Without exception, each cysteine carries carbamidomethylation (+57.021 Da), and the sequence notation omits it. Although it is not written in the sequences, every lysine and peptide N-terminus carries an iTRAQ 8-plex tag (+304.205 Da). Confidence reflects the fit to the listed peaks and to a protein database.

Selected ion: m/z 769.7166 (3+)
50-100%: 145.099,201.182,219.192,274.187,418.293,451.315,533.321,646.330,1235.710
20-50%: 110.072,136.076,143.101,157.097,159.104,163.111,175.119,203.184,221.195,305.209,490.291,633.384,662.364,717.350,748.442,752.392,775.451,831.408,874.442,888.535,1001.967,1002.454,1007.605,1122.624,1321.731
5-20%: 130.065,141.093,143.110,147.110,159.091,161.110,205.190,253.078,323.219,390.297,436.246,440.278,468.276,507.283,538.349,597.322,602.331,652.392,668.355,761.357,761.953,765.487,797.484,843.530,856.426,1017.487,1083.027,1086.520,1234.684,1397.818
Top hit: YEAYFSRPDIDGWEVR
Probability correct: 0.99
Could also be: none close
Formula: C99[13C]7H151N26[15N]O31
Monoisotopic mass: 2306.1275 Da
Mass error: +0.2 ppm
Bonds covered: 9 of 15
Stretches of unproven order: Y4-R7, P8-D9, G12-E14
Annotated peaks: 175.119 (y1); 274.187 (y2); 646.330 (y5); 761.357 (y6); 874.442 (y7); 1086.520 (y9); 468.276 (b1); 597.322 (b2); 668.355 (b3); 717.350 (b9++); 1017.487 (b14++); 856.426 (y7-H2O); 440.278 (a1); 136.076 (imm Y); 159.091 (imm W)

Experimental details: The biological material was derived from Penaeus vannamei. Conditions of this sample: material: hepatopancreas; treatment: white spot syndrome virus infection; time: 12 h post infection. Enzyme used for proteolysis: trypsin. Acquisition instrument: Q Exactive HF.